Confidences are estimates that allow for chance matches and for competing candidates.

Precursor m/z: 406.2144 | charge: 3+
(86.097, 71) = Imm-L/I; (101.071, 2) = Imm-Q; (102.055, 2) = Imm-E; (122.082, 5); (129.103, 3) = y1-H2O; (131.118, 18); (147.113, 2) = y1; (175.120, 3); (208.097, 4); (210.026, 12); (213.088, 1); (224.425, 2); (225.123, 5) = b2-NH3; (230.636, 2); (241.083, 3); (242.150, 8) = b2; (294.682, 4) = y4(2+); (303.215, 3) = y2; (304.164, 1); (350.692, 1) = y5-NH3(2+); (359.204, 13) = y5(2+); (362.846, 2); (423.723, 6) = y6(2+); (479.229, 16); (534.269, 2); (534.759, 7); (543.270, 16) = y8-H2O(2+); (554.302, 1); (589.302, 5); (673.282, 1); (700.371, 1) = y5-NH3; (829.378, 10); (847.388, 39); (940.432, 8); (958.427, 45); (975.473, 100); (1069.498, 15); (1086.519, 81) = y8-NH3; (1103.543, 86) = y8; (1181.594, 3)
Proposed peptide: LQEEERERK (confident)
PTMs: none
Formula: C49H85N17O19
Theoretical neutral mass: 1215.6208 Da
Precursor error: +0.5 ppm
Backbone bonds with an ion: 7 of 8
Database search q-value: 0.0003
Observed mass: 1215.621 Da
Order taken from the database: R6-E7

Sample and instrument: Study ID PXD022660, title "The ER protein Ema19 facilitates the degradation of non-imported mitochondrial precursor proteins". The study's record names Chlamydomonas reinhardtii and Saccharomyces cerevisiae. Recorded for this sample: material: cell lysate; medium: full medium with 2% glucose; extract: GFP-Trap co-immunoprecipitation, on-bead tryptic digest. Proteins were proteolysed with trypsin. Note that the instrument was Q Exactive HF. These are deconvoluted peaks, so an ion of higher charge, the precursor included, can appear at its 1+ m/z.